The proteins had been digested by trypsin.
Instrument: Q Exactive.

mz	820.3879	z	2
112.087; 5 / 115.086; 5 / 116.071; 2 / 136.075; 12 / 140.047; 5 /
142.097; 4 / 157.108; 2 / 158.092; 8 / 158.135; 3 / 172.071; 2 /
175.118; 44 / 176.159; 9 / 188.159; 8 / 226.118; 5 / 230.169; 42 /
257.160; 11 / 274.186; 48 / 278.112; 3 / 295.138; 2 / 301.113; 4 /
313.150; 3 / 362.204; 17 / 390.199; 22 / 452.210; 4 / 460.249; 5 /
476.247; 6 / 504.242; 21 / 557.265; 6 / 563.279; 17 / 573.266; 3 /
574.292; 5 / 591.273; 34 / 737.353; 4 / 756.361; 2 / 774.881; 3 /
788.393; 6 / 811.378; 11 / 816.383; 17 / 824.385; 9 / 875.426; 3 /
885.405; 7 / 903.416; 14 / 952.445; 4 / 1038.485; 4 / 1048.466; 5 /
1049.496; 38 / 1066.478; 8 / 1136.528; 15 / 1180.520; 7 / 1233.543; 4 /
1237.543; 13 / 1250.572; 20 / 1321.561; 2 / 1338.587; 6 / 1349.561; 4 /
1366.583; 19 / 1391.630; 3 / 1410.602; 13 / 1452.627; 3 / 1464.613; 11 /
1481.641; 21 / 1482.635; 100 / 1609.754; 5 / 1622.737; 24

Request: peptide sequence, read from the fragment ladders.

Precursor at m/z 820.3879 and 2+, hence neutral mass 1638.761 Da.

From the C-terminus, the y series, with water plus one proton (19.018) as its origin:
y1 175.118: +156.100 = R
y2 274.186: +99.068 = V
y? 460.249: +186.063 = possibly W, or A + D, or E + G
y? 574.292: +114.043 = N
y? 737.353: +163.061 = Y
y? 824.385: +87.032 = S
y? 952.445: +128.060 = Q
y? 1049.496: +97.051 = P
y? 1136.528: +87.032 = S
y? 1250.572: +114.044 = N
How far from the last y ion to MH+? 389.20 = C(+57.02) with the terminal +229.16

Stepping through the b ions from the N-terminus, beginning from a proton (1.007):
b1 390.199: +389.192 = C(+57.02) with the terminal +229.16
b2 504.242: +114.043 = N
b3 591.273: +87.031 = S
b5 816.383: +225.110 = possibly P + Q
b6 903.416: +87.033 = S
b7 1066.478: +163.062 = Y
b8 1180.520: +114.042 = N
b9 1237.543: +57.023 = G
b10 1366.583: +129.040 = E
The whole peptide (MH+ - H2O) lies 255.17 above the last b ion, matching possibly R + V

The peptide comes out as [TMT6plex]-C[Carbamidomethyl]NSPQSYNGEVR, calculated mass 1638.762 Da.

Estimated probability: 99%
Peak assignments:
ion	m/z
imm R-NH3	112.09
imm Y	136.08
y1-H2O	157.11
y1-NH3	158.09
int. NG	172.07
y1	175.12
int. PQ	226.12
tag ion	230.17
y2-NH3	257.16
y2	274.19
int. YN	278.11
int. SPQ-H2O	295.14
int. NGE	301.11
int. SPQ	313.15
a1	362.20
b1	390.20
y4	460.25
a2	476.25
b2	504.24
y5-NH3	557.27
a3	563.28
b3-H2O	573.27
y5	574.29
b3	591.27
y6	737.35
a5	788.39
p-H2O 2+	811.38
b5	816.38
y7	824.39
a6	875.43
b6-H2O	885.41
b6	903.42
y8	952.45
a7	1038.49
b7-H2O	1048.47
y9	1049.50
b7	1066.48
y10	1136.53
b8	1180.52
y11-NH3	1233.54
b9	1237.54
y11	1250.57
a10	1338.59
b10-NH3	1349.56
b10	1366.58